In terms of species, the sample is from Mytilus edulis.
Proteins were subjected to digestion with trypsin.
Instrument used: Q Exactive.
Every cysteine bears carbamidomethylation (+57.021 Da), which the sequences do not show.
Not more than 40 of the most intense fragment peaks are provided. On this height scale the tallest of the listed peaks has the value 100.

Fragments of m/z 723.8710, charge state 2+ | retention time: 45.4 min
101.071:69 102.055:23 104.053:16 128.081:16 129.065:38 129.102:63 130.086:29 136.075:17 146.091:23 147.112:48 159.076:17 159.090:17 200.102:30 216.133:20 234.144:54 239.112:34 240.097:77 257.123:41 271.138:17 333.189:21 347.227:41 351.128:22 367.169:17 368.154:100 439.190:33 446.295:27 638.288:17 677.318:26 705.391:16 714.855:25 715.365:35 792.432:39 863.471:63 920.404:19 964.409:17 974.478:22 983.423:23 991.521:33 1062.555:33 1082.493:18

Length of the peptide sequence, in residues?
Length: 13 residues.

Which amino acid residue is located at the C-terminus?
The residue is lysine (K).

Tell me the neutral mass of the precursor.
It comes to 1445.727 Da, via (m/z − 1.00728) × 2.

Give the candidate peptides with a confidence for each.
QQQAQASMQVLSK
Conf.: almost certain, 99%

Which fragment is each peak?
- y1, 147.112
- y2, 234.144
- y3, 347.227
- y4, 446.295
- y6, 705.391
- y7, 792.432
- y9, 991.521
- y10, 1062.555
- b2, 257.123
- y1-H2O, 129.102
- y1-NH3, 130.086
- y2-H2O, 216.133
- b2-H2O, 239.112
- b2-NH3, 240.097
- b3-H2O, 367.169
- b3-NH3, 368.154
- b4-NH3, 439.190
- b6-NH3, 638.288
- b9-H2O, 983.423
- b10-H2O, 1082.493
- a1, 101.071
- int(AS), 159.076
- int(QA), 200.102
- int(AQA), 271.138
- Imm-M, 104.053